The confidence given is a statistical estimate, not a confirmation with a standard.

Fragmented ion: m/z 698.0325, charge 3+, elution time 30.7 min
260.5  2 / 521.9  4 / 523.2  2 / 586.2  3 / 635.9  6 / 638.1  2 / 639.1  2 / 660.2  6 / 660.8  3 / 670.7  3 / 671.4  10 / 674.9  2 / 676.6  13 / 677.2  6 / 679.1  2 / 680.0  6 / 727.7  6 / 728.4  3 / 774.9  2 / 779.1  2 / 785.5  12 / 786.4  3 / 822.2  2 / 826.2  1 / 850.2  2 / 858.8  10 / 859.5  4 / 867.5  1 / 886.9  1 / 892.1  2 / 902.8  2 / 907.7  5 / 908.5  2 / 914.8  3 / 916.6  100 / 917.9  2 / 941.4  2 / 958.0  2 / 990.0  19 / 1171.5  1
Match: LM[Oxidation]DFDLAVEKQNQANVLK - confident
Formula: C91H150N24O30S; Calculated monoisotopic mass: 2091.0670 Da; Precursor mass error: +4.1 ppm; Share of listed intensity explained: 68%; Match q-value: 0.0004; Organism: Trichococcus patagoniensis; Residues the ladder does not order: D3-F4, Q11-V16, L17-K18
Peaks accounted for:
260.5  2 [y2] / 521.9  4 [y9^2] / 523.2  2 [?] / 586.2  3 [y10^2] / 635.9  6 [y11^2] / 638.1  2 [?] / 639.1  2 [?] / 660.2  6 [?] / 660.8  3 [?] / 670.7  3 [?] / 671.4  10 [y12^2] / 674.9  2 [?] / 676.6  13 [?] / 677.2  6 [?] / 679.1  2 [?] / 680.0  6 [?] / 727.7  6 [?] / 728.4  3 [y13^2] / 774.9  2 [?] / 779.1  2 [?] / 785.5  12 [y14^2] / 786.4  3 [?] / 822.2  2 [?] / 826.2  1 [?] / 850.2  2 [?] / 858.8  10 [b15-H2O^2 or y15^2] / 859.5  4 [?] / 867.5  1 [?] / 886.9  1 [?] / 892.1  2 [?] / 902.8  2 [?] / 907.7  5 [y16-H2O^2] / 908.5  2 [?] / 914.8  3 [y8] / 916.6  100 [y16^2] / 917.9  2 [?] / 941.4  2 [?] / 958.0  2 [?] / 990.0  19 [y17^2] / 1171.5  1 [?]

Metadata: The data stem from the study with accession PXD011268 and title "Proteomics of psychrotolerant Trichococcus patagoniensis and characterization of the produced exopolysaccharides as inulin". Sample origin: Trichococcus patagoniensis. Recorded for this sample: strain: DSM 18806T; material: cells; treatment: growth at 0 °C; extract: French press lysate, in-gel tryptic digest; fraction: gel slice b. The peptides result from digestion with trypsin. MS2 spectra: CID, acquired on LTQ Orbitrap. Low-resolution MS/MS; allow 0.5 m/z on fragment masses.